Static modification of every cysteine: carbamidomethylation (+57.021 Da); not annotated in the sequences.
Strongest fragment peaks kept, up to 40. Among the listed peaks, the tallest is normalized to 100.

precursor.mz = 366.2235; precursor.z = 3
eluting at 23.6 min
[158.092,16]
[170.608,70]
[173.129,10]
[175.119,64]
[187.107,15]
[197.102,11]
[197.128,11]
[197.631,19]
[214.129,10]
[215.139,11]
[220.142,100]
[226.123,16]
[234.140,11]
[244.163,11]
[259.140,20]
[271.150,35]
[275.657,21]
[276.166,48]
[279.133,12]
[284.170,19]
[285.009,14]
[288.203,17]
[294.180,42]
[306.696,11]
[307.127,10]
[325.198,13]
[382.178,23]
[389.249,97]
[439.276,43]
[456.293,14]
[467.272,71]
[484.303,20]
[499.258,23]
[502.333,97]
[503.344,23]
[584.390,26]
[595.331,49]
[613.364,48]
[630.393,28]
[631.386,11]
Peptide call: GRGPVQILTR
Conf.: near certain, 99%
Formula: C47H85N17O13 | Mass error: -2.4 ppm | Cleavages seen: 7 of 9 | Observed mass: 1095.649 Da | Order taken from the database: G1-R2, P4-V5
Fragment ions:
- y1-NH3, 158.092
- y1, 175.119
- b2-NH3, 197.102
- internal-PV, 197.128
- b2, 214.129
- internal-LT, 215.139
- b5++, 234.140
- y2-NH3, 259.140
- b3, 271.150
- y2, 276.166
- y5-H2O++, 306.696
- y3, 389.249
- a5, 439.276
- b5, 467.272
- y4, 502.333
- b6, 595.331
- y5-NH3, 613.364
- y5, 630.393

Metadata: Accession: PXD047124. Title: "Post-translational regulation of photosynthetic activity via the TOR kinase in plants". Species of origin: Nicotiana benthamiana. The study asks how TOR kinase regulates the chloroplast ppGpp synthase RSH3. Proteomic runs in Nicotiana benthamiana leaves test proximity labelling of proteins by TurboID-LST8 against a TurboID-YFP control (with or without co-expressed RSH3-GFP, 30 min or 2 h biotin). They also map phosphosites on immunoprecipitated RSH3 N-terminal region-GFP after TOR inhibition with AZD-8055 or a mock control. Sample conditions: material: leaf. Digest: trypsin. The spectra come from Q Exactive, and fragmentation was by HCD.